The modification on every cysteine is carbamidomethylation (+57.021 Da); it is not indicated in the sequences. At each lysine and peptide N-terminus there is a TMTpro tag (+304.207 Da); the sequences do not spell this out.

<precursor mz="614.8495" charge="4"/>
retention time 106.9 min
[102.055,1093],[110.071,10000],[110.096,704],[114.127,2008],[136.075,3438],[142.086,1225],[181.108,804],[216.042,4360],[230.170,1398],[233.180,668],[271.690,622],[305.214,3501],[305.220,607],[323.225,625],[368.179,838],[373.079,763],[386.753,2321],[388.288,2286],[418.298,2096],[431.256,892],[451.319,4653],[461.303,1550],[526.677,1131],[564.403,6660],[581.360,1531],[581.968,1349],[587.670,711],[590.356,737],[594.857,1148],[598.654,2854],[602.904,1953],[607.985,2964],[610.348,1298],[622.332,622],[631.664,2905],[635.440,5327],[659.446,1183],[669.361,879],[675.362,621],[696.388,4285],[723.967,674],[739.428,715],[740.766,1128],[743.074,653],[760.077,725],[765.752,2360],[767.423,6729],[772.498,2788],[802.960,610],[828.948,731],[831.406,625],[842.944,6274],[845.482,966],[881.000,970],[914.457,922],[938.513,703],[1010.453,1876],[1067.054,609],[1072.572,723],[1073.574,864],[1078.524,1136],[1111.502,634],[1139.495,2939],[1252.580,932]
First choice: LYDAY[Phospho]ELKHALK, probability 0.99
Molecular formula: C93[13C]21H182N19[15N]6O31P
Calculated mass: 2455.3698 Da
Mass error: -0.4 ppm
Bond coverage: 11 of 11
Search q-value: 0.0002
Protein match: Annexin A5 (ANXA5, P08758)
Location: 90-101
Protein's organism: Homo sapiens
Measured neutral mass: 2455.369 Da
Order taken from the database: none
Fragment matches:
mz,ion
102.055,imm. E
110.071,imm. H
136.075,imm. Y
216.042,imm. Y(ph)
305.214,intact tag
373.079,int(Y[Phospho]E)
386.753,y4++
418.298,b1+
451.319,y1+
564.403,y2+
581.360,b2+
587.670,y9+++
590.356,parent-H3PO4++++
602.904,y5++
607.985,b9+++
610.348,parent-H2O++++
631.664,b10+++
635.440,y3+
659.446,y6++
669.361,b11+++
696.388,b3+
723.967,y7++
739.428,a4+
767.423,b4+
772.498,y4+
842.944,b8++
845.482,y8++
881.000,y9++
938.513,y10++
1010.453,b5+
1111.502,a6+
1139.495,b6+
1252.580,b7+

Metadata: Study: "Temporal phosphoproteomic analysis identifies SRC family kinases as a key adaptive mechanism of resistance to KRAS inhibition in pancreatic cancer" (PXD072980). Sample: Homo sapiens. Recorded for this sample: strain: Panc 04.03; material: pancreatic cancer cells. Digestion of the proteins employed trypsin. Acquisition details: instrument Orbitrap Exploris 480, fragmentation HCD.